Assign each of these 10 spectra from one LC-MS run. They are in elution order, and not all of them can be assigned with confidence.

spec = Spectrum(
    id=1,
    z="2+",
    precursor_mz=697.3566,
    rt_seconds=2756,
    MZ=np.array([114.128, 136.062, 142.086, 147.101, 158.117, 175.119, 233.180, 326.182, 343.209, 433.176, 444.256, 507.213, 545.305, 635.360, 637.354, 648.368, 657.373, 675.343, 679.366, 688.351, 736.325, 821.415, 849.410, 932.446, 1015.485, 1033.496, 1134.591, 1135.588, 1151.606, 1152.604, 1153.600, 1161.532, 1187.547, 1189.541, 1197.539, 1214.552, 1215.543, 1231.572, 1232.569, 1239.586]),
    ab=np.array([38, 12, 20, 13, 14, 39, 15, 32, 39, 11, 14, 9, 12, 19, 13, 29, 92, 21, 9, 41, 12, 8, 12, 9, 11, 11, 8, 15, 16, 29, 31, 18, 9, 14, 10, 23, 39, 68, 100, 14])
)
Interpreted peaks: {"175.12": "y1", "343.21": "y3", "444.26": "y4", "545.31": "y5", "736.33": "b3", "849.41": "b4", "326.18": "y3-NH3", "932.45": "b5-H2O", "1033.50": "b6-H2O", "821.42": "a4", "648.37": "p-H3PO4++", "688.35": "p-H2O++"}
Proposed sequence: (+304.21)-TY(+79.97)SLTTPAR - 99%
PTMs: a TMTpro tag on the N-terminus and phosphorylation on Y2; Mass error: +0.8 ppm; Intensity explained: 27%; Taxon: Homo sapiens; Residues the ladder does not order: T1-S3, P7-A8

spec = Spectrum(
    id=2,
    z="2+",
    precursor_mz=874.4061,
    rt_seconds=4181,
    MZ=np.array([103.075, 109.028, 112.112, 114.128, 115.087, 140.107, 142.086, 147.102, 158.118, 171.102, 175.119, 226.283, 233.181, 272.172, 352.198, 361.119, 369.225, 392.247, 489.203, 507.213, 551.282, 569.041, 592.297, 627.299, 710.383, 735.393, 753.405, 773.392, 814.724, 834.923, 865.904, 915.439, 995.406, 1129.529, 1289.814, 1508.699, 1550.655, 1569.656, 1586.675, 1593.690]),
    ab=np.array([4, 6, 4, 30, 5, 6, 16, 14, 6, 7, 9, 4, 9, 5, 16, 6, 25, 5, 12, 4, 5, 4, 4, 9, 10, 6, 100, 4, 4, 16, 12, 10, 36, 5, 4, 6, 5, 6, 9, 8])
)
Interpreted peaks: {"175.12": "y1", "272.17": "y2", "369.23": "y3", "753.41": "y6", "392.25": "b1", "995.41": "b6", "352.20": "y3-NH3", "735.39": "y6-H2O"}
Proposed sequence: (+304.21)-SSSY(+79.97)ADPWTPPR - 90%
PTMs: a TMTpro tag on the N-terminus and phosphorylation on Y4; Mass error: +2.1 ppm; Intensity explained: 44%; Taxon: Homo sapiens; Residues the ladder does not order: S2-D6, P7-T9

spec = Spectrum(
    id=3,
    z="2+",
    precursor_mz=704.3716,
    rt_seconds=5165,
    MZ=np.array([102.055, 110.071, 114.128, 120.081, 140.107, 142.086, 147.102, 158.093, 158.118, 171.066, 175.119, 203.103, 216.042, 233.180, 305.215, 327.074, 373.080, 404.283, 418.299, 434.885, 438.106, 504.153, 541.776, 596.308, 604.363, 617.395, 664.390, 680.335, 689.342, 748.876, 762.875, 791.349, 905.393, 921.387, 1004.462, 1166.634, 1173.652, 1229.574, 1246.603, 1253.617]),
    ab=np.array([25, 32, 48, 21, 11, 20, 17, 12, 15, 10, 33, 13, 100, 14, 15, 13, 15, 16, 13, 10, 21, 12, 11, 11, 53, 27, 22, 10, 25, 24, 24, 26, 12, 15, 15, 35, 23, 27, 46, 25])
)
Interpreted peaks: {"175.12": "y1", "791.35": "y5", "905.39": "y6", "1004.46": "y7", "404.28": "b1", "617.40": "b3", "158.09": "y1-NH3", "216.04": "imm Y(ph)", "305.22": "tag ion"}
Proposed sequence: (+304.21)-VVNPY(+79.97)YLR - 50%; (+304.21)-VVNPYY(+79.97)LR - 50%
Same sequence; the site is what is uncertain.
Taxon: Homo sapiens

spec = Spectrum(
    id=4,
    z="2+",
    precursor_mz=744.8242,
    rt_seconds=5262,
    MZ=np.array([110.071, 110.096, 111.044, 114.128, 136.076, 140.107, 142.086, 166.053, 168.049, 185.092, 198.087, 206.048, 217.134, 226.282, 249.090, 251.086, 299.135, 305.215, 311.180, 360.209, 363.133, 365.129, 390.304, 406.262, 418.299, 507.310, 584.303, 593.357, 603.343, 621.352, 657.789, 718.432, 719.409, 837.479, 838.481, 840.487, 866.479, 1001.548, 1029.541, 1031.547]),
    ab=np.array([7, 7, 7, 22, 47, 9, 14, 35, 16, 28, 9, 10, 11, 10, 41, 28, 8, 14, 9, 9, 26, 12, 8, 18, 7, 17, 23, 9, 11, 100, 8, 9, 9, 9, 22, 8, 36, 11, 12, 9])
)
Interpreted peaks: {"166.05": "y1", "406.26": "b1", "507.31": "b2", "621.35": "b3", "249.09": "y2-H3PO4", "363.13": "y3-H3PO4", "603.34": "b3-H2O", "593.36": "a3", "136.08": "imm Y", "305.22": "tag ion"}
Proposed sequence: (+304.21)-TTNPFYNT(+79.97)M(+15.99) - 90%; (+304.21)-TTNPFY(+79.97)NTM(+15.99) - 5%
Same sequence; the site is what is uncertain.
PTMs: a TMTpro tag on the N-terminus, phosphorylation on T8 and oxidation on M9; Mass error: +0.7 ppm; Intensity explained: 45%; Taxon: Homo sapiens; Residues the ladder does not order: P4-T8

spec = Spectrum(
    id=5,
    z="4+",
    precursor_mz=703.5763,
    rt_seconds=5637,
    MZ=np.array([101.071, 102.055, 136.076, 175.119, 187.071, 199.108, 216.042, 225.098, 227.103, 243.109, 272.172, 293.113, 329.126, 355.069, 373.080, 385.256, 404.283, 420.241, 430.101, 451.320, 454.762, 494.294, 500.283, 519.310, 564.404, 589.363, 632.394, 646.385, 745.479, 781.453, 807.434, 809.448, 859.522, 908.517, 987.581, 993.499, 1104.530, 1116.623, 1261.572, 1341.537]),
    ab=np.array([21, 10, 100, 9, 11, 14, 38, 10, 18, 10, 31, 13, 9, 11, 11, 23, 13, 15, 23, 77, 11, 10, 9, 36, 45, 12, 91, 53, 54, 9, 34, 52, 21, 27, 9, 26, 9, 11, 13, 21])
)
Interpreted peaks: {"175.12": "y1", "272.17": "y2", "385.26": "y3", "500.28": "y4", "1341.54": "y10", "404.28": "b1", "589.36": "b3", "646.39": "b4", "809.45": "b5", "908.52": "b6", "781.45": "a5", "243.11": "int(GQG)", "101.07": "imm Q", "102.06": "imm E", "136.08": "imm Y", "216.04": "imm Y(ph)"}
Proposed sequence: (+304.21)-VGQGYVYEAAQPEQDEY(+79.97)DIPR - 70%; (+304.21)-VGQGYVY(+79.97)EAAQPEQDEYDIPR - 30%
Same sequence; the site is what is uncertain.
Taxon: Homo sapiens

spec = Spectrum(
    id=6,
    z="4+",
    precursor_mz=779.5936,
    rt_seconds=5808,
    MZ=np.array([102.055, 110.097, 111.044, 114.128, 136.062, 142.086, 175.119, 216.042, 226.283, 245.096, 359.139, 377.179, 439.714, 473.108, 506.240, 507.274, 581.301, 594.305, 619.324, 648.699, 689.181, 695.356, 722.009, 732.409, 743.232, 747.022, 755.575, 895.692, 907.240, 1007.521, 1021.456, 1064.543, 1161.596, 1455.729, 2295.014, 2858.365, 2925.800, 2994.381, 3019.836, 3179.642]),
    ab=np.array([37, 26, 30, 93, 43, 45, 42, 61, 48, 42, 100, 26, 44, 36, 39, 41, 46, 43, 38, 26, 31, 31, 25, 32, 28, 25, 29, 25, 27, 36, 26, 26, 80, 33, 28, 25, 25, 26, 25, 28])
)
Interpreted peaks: {"175.12": "y1", "506.24": "y4", "619.32": "y5", "732.41": "y6", "1007.52": "y9", "1064.54": "y10", "1161.60": "y11", "581.30": "y11++", "507.27": "b2", "594.31": "b3", "695.36": "b4", "1455.73": "y14-CH4SO", "359.14": "int(PM(+15.99)N)", "473.11": "int(DNY(+79.97))", "102.06": "imm E", "216.04": "imm Y(ph)"}
Proposed sequence: (+304.21)-SDSTNSEDNY(+79.97)VPM(+15.99)NPGSSTLLAMER - 70%; (+304.21)-SDSTNS(+79.97)EDNYVPM(+15.99)NPGSSTLLAMER - 15%; anything else - 15%
Same sequence; the site is what is uncertain.
Taxon: Homo sapiens

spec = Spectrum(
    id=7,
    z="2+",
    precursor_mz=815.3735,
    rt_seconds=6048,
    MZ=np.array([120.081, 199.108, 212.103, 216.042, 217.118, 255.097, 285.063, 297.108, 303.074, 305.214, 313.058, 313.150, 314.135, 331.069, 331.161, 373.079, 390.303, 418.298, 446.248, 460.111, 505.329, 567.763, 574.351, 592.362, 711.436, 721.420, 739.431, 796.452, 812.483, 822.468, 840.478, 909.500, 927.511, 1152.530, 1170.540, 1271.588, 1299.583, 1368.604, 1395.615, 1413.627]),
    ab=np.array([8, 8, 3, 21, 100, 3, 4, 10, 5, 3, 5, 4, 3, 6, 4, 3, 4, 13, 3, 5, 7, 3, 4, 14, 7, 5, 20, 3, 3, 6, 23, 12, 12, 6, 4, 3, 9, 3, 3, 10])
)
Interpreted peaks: {"217.12": "y2", "331.16": "y3", "418.30": "b1", "505.33": "b2", "592.36": "b3", "739.43": "b4", "840.48": "b5", "927.51": "b6", "1170.54": "b7", "1299.58": "b8", "1413.63": "b9", "199.11": "y2-H2O", "313.15": "y3-H2O", "314.14": "y3-NH3", "574.35": "b3-H2O", "721.42": "b4-H2O", "822.47": "b5-H2O", "909.50": "b6-H2O", "1152.53": "b7-H2O", "1395.62": "b9-H2O", "390.30": "a1", "711.44": "a4", "812.48": "a5", "1271.59": "a8", "212.10": "int(NP)", "303.07": "int(SY(+79.97)-CO)", "313.06": "int(SY(+79.97)-H2O)", "331.07": "int(SY(+79.97))", "373.08": "int(Y(+79.97)E)", "460.11": "int(SY(+79.97)E)", "120.08": "imm F", "216.04": "imm Y(ph)", "305.21": "tag ion"}
Proposed sequence: (+304.21)-LSSFTSY(+79.97)ENPT - 99%
PTMs: a TMTpro tag on the N-terminus and phosphorylation on Y7; Mass error: +1.8 ppm; Intensity explained: 92%; Taxon: Homo sapiens; Residues the ladder does not order: P10-T11

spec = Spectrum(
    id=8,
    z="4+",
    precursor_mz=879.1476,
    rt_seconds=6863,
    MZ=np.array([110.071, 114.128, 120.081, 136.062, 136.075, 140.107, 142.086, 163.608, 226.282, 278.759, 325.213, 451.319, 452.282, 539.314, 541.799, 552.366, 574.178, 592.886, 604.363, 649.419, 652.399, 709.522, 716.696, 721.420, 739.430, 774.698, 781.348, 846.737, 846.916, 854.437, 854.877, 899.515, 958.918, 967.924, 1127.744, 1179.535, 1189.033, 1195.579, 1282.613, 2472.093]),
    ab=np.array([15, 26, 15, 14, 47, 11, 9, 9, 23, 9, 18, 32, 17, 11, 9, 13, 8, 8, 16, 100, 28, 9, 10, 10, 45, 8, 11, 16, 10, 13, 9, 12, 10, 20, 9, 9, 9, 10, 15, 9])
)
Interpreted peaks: {"451.32": "y1", "552.37": "y2", "649.42": "y3", "325.21": "y3++", "1179.54": "b9", "136.08": "imm Y"}
Proposed sequence: (+304.21)-GSGTEEANEDMEEQQQPMY(+79.97)QPTPTK(+304.21) - 55%; anything else - 45%

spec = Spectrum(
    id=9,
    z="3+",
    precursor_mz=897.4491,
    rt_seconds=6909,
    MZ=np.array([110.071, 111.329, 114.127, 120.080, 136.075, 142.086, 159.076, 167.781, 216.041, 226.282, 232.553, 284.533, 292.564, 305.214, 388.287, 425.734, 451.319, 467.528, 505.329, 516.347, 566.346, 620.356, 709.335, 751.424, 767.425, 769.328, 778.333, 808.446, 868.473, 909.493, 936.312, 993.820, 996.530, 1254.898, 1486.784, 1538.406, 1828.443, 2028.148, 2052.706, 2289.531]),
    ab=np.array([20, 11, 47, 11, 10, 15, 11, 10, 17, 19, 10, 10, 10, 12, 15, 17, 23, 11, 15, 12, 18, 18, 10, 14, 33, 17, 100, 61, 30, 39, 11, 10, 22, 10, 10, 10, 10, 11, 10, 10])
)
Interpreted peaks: {"451.32": "y1", "566.35": "y2", "751.42": "y4", "808.45": "y5", "909.49": "y6", "505.33": "b2", "620.36": "b3", "767.43": "b4", "868.47": "b5", "996.53": "b6", "120.08": "imm F", "136.08": "imm Y", "216.04": "imm Y(ph)", "305.21": "tag ion"}
Proposed sequence: (+304.21)-TVDFTQDSNY(+79.97)LLTGGQDK(+304.21) - 90%; (+304.21)-TVDFTQDS(+79.97)NYLLTGGQDK(+304.21) - 5%
Same sequence; the site is what is uncertain.
PTMs: a TMTpro tag on the N-terminus, phosphorylation on Y10 and a TMTpro tag on K18; Mass error: +4.5 ppm; Intensity explained: 42%; Taxon: Homo sapiens; Residues the ladder does not order: T1-V2, D7-L12, G15-Q16

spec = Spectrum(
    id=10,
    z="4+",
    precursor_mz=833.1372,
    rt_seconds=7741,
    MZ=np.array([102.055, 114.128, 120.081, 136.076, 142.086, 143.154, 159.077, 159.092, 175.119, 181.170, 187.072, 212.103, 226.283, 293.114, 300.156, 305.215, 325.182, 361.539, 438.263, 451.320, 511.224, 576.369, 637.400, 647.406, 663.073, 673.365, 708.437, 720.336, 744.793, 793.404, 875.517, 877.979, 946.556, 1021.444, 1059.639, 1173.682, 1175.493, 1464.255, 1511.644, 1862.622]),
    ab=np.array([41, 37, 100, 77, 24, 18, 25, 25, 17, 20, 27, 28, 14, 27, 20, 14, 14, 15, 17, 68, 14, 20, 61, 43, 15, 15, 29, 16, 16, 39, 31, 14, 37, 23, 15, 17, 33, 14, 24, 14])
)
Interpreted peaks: {"451.32": "y1", "637.40": "y2", "708.44": "y3", "576.37": "b3", "647.41": "b4", "875.52": "b6", "946.56": "b7", "1059.64": "b8", "1173.68": "b9", "300.16": "int(ALD)", "102.06": "imm E", "136.08": "imm Y", "159.09": "imm W", "305.22": "tag ion"}
Proposed sequence: (+304.21)-SLAALDALNTDDENDEEEY(+79.97)EAWK(+304.21) - 90%
PTMs: a TMTpro tag on the N-terminus, phosphorylation on Y19 and a TMTpro tag on K23; Mass error: +1.2 ppm; Intensity explained: 45%; Taxon: Homo sapiens; Residues the ladder does not order: S1-A3, L5-D6, T10-E20

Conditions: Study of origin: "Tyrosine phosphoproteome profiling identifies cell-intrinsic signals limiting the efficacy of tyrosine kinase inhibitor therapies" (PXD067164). Sample: Homo sapiens. The sample: material: cultured cancer cells; medium: RPMI-1640 with 10% FBS; extract: phosphotyrosine peptide immunoprecipitation then Fe-NTA enrichment. Proteolytic enzyme: trypsin. Mass spectrometer: Orbitrap Exploris 480. Fragmentation method: HCD.